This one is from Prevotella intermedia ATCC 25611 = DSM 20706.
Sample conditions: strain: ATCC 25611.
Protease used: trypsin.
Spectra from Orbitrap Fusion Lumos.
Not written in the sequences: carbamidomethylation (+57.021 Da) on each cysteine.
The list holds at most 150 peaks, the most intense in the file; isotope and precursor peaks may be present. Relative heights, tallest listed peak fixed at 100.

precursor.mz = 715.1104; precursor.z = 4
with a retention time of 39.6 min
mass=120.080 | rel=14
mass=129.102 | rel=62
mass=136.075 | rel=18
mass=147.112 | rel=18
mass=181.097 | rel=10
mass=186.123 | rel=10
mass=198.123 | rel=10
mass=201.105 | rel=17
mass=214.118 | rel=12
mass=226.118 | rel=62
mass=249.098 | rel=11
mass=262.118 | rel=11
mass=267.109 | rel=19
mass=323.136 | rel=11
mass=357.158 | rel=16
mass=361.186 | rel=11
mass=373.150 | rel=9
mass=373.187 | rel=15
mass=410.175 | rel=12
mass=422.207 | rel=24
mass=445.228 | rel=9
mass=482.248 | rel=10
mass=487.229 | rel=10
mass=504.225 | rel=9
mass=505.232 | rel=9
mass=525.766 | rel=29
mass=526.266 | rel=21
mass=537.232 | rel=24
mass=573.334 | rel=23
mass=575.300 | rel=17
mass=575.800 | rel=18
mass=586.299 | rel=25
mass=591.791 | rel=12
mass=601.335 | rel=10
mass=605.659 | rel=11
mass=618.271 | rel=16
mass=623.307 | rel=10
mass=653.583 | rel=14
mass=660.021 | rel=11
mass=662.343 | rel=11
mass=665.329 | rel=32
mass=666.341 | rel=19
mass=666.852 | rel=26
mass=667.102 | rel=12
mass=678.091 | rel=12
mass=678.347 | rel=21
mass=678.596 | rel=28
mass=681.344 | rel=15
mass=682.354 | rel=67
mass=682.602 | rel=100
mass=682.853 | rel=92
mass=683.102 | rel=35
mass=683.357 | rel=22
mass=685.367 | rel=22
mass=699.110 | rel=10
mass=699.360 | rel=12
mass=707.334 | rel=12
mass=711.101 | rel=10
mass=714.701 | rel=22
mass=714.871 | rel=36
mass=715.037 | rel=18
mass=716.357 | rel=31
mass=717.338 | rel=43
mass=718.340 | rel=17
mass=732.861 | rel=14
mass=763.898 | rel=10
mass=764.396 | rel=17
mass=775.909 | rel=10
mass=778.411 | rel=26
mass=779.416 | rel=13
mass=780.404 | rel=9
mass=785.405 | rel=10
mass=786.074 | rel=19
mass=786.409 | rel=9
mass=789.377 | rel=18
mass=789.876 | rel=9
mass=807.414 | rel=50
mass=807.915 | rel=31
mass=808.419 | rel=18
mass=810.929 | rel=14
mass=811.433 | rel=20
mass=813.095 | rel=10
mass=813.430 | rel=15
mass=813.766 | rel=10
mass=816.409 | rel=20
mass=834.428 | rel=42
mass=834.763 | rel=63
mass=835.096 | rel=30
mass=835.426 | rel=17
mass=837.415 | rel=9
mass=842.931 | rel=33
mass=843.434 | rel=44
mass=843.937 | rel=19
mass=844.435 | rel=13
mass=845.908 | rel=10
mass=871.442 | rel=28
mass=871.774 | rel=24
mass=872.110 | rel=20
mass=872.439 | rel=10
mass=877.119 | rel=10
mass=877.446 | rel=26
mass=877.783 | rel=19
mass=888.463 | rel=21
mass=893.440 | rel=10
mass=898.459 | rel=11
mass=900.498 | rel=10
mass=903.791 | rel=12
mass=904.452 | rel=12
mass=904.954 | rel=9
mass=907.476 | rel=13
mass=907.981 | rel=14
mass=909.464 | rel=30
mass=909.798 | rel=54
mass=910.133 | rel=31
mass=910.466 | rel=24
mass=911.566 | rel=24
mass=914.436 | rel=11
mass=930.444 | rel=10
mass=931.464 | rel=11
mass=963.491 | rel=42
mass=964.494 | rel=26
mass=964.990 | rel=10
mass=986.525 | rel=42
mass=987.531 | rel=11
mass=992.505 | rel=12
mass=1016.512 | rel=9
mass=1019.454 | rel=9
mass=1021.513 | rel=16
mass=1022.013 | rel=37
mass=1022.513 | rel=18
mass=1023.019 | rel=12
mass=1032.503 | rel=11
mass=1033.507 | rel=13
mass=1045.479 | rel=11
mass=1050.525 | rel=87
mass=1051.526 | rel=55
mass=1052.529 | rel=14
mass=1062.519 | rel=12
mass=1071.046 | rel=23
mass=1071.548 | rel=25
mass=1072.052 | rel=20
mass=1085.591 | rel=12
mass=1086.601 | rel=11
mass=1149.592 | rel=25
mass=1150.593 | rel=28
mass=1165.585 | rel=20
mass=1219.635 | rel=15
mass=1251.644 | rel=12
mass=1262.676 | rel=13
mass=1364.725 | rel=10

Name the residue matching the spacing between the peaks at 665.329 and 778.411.
Observed 113.082, residue mass 113.084, matched to leucine or isoleucine (L/I).

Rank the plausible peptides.
MPQFNVVNDKASYTLVSGQLKDM(ox)QK (very high)

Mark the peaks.
120.080 (imm(F)); 129.102 (y(1)-H2O); 136.075 (imm(Y)); 147.112 (y(1)); 186.123 (NV-CO internal); 198.123 (PQ-CO internal); 201.105 (a(2)); 214.118 (NV internal); 226.118 (PQ internal); 262.118 (FN internal); 357.158 (b(3)); 361.186 (FNV internal); 373.187 (PQF internal); 422.207 (y(3)); 445.228 (y(7)-NH3++); 482.248 (y(8)++); 487.229 (PQFN internal); 504.225 (b(4)); 525.766 (y(9)++); 526.266 (y(9)++ isotope); 537.232 (y(4)); 575.300 (y(10)++); 575.800 (y(10)++ isotope); 586.299 (PQFNV internal); 618.271 (b(5)); 665.329 (y(5)); 681.344 (y(18)+++); 682.354 (y(24)++++); 682.602 (y(24)++++ isotope); 682.853 (y(24)++++ 2nd isotope); 683.102 (y(24)++++ 3rd isotope); 685.367 (PQFNVV internal); 699.110 (p-CH4SO++++); 699.360 (p-CH4SO++++ isotope); 717.338 (b(6)); 718.340 (b(6) isotope); 763.898 (y(13)++); 764.396 (y(13)++ isotope); 778.411 (y(6)); 779.416 (y(6) isotope); 785.405 (y(21)+++); 789.377 (b(14)-H2O++); 789.876 (b(14)-H2O++ isotope); 807.414 (y(14)++); 807.915 (y(14)++ isotope); 808.419 (y(14)++ 2nd isotope); 810.929 (y(15)-CH4SO++); 811.433 (y(15)-CH4SO++ isotope); 816.409 (b(7)); 834.428 (y(22)+++); 834.763 (y(22)+++ isotope); 835.096 (y(22)+++ 2nd isotope); 835.426 (y(22)+++ 3rd isotope); 842.931 (y(15)++); 843.434 (y(15)++ isotope); 843.937 (y(15)++ 2nd isotope); 844.435 (y(15)++ 3rd isotope); 845.908 (b(15)-H2O++); 888.463 (y(7)-H2O); 898.459 (y(16)-NH3++); 904.452 (b(16)++); 904.954 (b(16)++ isotope); 909.464 (y(24)+++); 909.798 (y(24)+++ isotope); 910.133 (y(24)+++ 2nd isotope); 910.466 (y(24)+++ 3rd isotope); 930.444 (b(8)); 963.491 (y(8)); 964.494 (y(8) isotope); 986.525 (y(9)-CH4SO); 987.531 (y(9)-CH4SO isotope); 1021.513 (y(18)++); 1022.013 (y(18)++ isotope); 1022.513 (y(18)++ 2nd isotope); 1023.019 (y(18)++ 3rd isotope); 1045.479 (b(9)); 1050.525 (y(9)); 1051.526 (y(9) isotope); 1052.529 (y(9) 2nd isotope); 1071.046 (y(19)++); 1071.548 (y(19)++ isotope); 1072.052 (y(19)++ 2nd isotope); 1085.591 (y(10)-CH4SO); 1086.601 (y(10)-CH4SO isotope); 1149.592 (y(10)); 1150.593 (y(10) isotope); 1262.676 (y(11))